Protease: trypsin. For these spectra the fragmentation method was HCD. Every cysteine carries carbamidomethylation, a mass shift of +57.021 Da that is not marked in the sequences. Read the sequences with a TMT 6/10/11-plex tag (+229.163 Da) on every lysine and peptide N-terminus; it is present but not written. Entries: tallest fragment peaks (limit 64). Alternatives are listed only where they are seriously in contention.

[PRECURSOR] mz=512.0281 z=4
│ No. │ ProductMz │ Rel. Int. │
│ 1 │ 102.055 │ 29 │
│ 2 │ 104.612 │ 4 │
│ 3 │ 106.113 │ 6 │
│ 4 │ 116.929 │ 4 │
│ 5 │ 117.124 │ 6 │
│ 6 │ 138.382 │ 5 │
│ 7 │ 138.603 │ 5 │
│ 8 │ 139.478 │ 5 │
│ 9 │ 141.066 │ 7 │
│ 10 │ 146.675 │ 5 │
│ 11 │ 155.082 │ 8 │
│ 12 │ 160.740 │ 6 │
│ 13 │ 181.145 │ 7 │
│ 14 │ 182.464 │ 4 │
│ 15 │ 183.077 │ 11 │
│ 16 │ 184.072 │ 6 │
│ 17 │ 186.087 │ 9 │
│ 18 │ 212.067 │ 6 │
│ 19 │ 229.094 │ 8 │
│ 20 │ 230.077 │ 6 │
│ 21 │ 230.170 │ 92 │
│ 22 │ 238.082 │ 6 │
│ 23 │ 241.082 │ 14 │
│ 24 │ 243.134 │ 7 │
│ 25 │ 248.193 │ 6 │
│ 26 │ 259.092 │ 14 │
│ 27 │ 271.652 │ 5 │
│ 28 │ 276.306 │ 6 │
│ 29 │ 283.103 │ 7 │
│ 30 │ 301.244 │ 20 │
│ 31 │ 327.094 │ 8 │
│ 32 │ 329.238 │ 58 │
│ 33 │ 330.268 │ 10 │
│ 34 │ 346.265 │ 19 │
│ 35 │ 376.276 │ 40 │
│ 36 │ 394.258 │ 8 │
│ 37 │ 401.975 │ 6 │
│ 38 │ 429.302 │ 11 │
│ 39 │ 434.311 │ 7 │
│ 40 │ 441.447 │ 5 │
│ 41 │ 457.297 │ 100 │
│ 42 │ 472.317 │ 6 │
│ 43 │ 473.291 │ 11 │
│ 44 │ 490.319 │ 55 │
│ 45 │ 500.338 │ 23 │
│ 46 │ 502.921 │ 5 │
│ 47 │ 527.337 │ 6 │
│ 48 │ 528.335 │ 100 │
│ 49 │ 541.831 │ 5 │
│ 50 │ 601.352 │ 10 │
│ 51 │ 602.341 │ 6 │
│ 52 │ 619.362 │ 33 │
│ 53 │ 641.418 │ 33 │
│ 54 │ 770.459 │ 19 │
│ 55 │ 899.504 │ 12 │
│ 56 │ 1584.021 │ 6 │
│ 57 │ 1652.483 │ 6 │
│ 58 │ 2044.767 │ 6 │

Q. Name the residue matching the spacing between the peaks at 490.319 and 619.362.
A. Gap 129.043: glutamate (E), residue mass 129.043.

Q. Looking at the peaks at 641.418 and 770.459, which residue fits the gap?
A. gap=129.041; residue=glutamate (E); residue mass=129.043

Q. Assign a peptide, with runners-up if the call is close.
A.
* VQALEEANNDLENK	very strong, 99%

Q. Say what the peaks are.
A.
* 376.276 = y_1
* 490.319 = y_2
* 619.362 = y_3
* 329.238 = b_1
* 457.297 = b_2
* 528.335 = b_3
* 641.418 = b_4
* 770.459 = b_5
* 899.504 = b_6
* 473.291 = y_2-NH3
* 601.352 = y_3-H2O
* 602.341 = y_3-NH3
* 301.244 = a_1
* 429.302 = a_2
* 500.338 = a_3
* 186.087 = int AN
* 229.094 = int NN
* 230.077 = int ND
* 241.082 = int EE-H2O
* 243.134 = int LE
* 259.092 = int EE
* 102.055 = imm E
* 230.170 = cleaved tag

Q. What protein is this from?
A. Keratin, type I cytoskeletal 9 (KRT9, P35527), residues 171 to 184.